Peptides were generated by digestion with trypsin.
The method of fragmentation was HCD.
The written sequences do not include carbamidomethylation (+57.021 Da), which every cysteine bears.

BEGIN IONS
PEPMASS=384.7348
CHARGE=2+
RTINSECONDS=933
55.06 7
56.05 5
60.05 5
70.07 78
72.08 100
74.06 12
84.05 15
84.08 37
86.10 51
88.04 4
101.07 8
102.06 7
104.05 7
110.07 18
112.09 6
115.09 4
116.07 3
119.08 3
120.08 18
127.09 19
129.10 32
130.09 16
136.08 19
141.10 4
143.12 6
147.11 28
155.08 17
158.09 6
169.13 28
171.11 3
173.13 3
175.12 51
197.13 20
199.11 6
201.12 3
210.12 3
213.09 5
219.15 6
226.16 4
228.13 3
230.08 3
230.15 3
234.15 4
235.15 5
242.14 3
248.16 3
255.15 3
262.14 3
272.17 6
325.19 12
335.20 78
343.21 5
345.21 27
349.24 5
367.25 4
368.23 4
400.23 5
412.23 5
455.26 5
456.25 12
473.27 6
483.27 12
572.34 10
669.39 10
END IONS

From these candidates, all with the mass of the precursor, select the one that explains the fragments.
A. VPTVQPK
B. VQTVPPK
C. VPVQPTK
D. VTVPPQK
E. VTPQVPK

Answer: C
In terms of matched b and y ions, the counts are 5 for A, 4 for B, 8 for C, 5 for D and 4 for E.

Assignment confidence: firm
Ions assigned: 70.07 immonium P; 72.08 immonium V; 74.06 immonium T; 84.05 immonium Q-17; 84.08 immonium K-17; 101.07 immonium Q; 129.10 y1-18; 130.09 y1-17; 147.11 y1; 169.13 a2; 171.11 internal PT-28; 197.13 b2; 199.11 internal PT; 228.13 y4-18^2; 230.15 y2-18; 248.16 y2; 325.19 internal PVQ; 335.20 y6^2; 345.21 y3; 455.26 y4-18; 456.25 y4-17; 473.27 y4; 572.34 y5; 669.39 y6